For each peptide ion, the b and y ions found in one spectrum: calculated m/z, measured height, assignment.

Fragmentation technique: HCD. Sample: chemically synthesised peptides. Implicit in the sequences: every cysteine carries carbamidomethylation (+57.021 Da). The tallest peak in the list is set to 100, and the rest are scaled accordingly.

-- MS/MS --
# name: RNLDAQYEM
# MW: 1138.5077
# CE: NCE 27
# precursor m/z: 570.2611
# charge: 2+
150.058 Th / 25 y1
279.101 Th / 7 y2
285.653 Th / 3 b5++
349.683 Th / 5 b6++
384.235 Th / 3 b3
431.214 Th / 7 b7++
442.164 Th / 7 y3
495.736 Th / 3 b8++
499.262 Th / 14 b4
570.299 Th / 39 b5
698.358 Th / 100 b6
861.421 Th / 58 b7
990.464 Th / 42 b8

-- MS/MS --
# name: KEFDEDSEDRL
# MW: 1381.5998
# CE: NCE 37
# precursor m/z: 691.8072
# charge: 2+
258.145 Th / 13 b2
288.203 Th / 44 y2
403.230 Th / 21 y3
405.213 Th / 7 b3
520.240 Th / 7 b4
532.273 Th / 4 y4
619.305 Th / 57 y5
626.260 Th / 4 b10++
734.332 Th / 27 y6
764.310 Th / 4 b6
863.374 Th / 50 y7
978.401 Th / 52 y8
980.384 Th / 3 b8
1095.411 Th / 2 b9
1125.469 Th / 100 y9
1254.512 Th / 55 y10

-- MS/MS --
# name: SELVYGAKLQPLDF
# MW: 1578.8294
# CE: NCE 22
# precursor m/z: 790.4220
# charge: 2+
166.086 Th / 2 y1
217.082 Th / 18 b2
281.113 Th / 16 y2
330.166 Th / 62 b3
394.197 Th / 1 y3
429.234 Th / 45 b4
481.271 Th / 1 b9++
491.250 Th / 100 y4
545.301 Th / 4 b10++
576.308 Th / 2 y10++
592.298 Th / 14 b5
593.827 Th / 12 b11++
619.309 Th / 6 y5
625.843 Th / 1 y11++
649.319 Th / 3 b6
650.369 Th / 9 b12++
682.385 Th / 3 y12++
707.882 Th / 16 b13++
720.356 Th / 7 b7
732.393 Th / 2 y6
848.451 Th / 2 b8
860.488 Th / 8 y7
931.525 Th / 6 y8
961.535 Th / 7 b9
988.546 Th / 31 y9
1089.594 Th / 65 b10
1151.609 Th / 43 y10
1250.678 Th / 8 y11
1299.731 Th / 6 b12
1363.762 Th / 2 y12
1414.758 Th / 1 b13

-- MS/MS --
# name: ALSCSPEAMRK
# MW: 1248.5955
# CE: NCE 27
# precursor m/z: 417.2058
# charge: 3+
147.113 Th / 3 y1
185.128 Th / 23 b2
253.149 Th / 4 y4++
272.160 Th / 2 b3
303.214 Th / 2 y2
317.671 Th / 1 y5++
366.197 Th / 23 y6++
409.713 Th / 25 y7++
434.254 Th / 5 y3
489.728 Th / 18 y8++
505.292 Th / 16 y4
533.244 Th / 100 y9++
589.786 Th / 9 y10++
634.334 Th / 7 y5
731.387 Th / 52 y6
818.419 Th / 36 y7
978.450 Th / 1 y8
1065.482 Th / 1 y9

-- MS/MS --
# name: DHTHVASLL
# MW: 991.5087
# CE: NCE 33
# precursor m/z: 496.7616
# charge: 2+
132.102 Th / 56 y1
245.186 Th / 30 y2
246.104 Th / 10 b4++
253.093 Th / 31 b2
295.638 Th / 45 b5++
331.156 Th / 65 b6++
332.218 Th / 2 y3
354.141 Th / 15 b3
374.672 Th / 80 b7++
431.214 Th / 5 b8++
491.200 Th / 100 b4
590.268 Th / 64 b5
661.305 Th / 45 b6
740.430 Th / 3 y7
748.337 Th / 60 b7
861.421 Th / 8 b8

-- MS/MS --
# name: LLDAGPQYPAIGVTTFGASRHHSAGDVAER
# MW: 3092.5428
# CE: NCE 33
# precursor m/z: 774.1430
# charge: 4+
175.119 Th / 17 y1
227.175 Th / 24 b2
342.202 Th / 34 b3
375.199 Th / 2 y3
413.239 Th / 4 b4
470.261 Th / 5 b5
471.225 Th / 3 y9++
474.267 Th / 24 y4
532.926 Th / 3 y15+++
566.608 Th / 2 y16+++
600.291 Th / 5 y17+++
617.805 Th / 2 y11++
646.315 Th / 3 y6
652.321 Th / 7 y19+++
661.321 Th / 7 y12++
690.016 Th / 2 y20+++
695.372 Th / 6 b7
696.840 Th / 5 y13++
717.353 Th / 9 y7
725.351 Th / 37 y14++
746.045 Th / 26 y22+++
798.885 Th / 32 y15++
800.400 Th / 15 y23+++
804.385 Th / 8 y8
849.409 Th / 35 y16++
858.436 Th / 12 b8
875.437 Th / 9 y25+++
894.444 Th / 6 y26+++
899.933 Th / 39 y17++
941.444 Th / 7 y9
949.467 Th / 10 y18++
956.466 Th / 3 y28+++
977.978 Th / 52 y19++
1026.526 Th / 8 b10
1034.520 Th / 16 y20++
1070.038 Th / 10 y21++
1078.502 Th / 3 y10
1118.565 Th / 100 y22++
1196.631 Th / 4 b12
1200.096 Th / 19 y23++

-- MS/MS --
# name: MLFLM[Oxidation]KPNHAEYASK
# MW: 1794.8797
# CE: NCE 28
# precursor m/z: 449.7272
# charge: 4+
147.113 Th / 11 y1
234.145 Th / 11 y2
245.132 Th / 19 b2
305.182 Th / 6 y3
334.666 Th / 1 y6++
339.498 Th / 2 y9+++
376.861 Th / 1 b9+++
382.196 Th / 1 y10+++
392.200 Th / 4 b3
403.196 Th / 6 y7++
431.208 Th / 4 y11+++
443.555 Th / 1 b11+++
460.217 Th / 2 y8++
468.245 Th / 14 y4
468.903 Th / 22 y12+++
496.259 Th / 1 b8++
505.284 Th / 1 b4
508.743 Th / 31 y9++
517.926 Th / 100 y13+++
555.620 Th / 48 y14+++
564.788 Th / 3 b9++
572.791 Th / 25 y10++
597.288 Th / 15 y5
600.307 Th / 1 b10++
646.309 Th / 50 y11++
664.828 Th / 1 b11++
668.325 Th / 15 y6
702.851 Th / 67 y12++
746.360 Th / 1 b12++
776.385 Th / 20 y13++
781.878 Th / 1 b13++
805.384 Th / 4 y7
919.427 Th / 1 y8
1016.480 Th / 16 y9
1144.575 Th / 1 y10

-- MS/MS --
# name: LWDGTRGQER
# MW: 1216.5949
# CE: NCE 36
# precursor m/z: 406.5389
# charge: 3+
175.119 Th / 29 y1
300.171 Th / 2 b2
304.162 Th / 3 y2
323.175 Th / 2 y5++
365.188 Th / 2 b6++
373.699 Th / 2 y6++
393.698 Th / 6 b7++
402.210 Th / 100 y7++
415.198 Th / 1 b3
432.220 Th / 3 y3
459.723 Th / 34 y8++
489.242 Th / 27 y4
522.249 Th / 1 b9++
552.763 Th / 32 y9++
729.368 Th / 3 b6
786.389 Th / 8 b7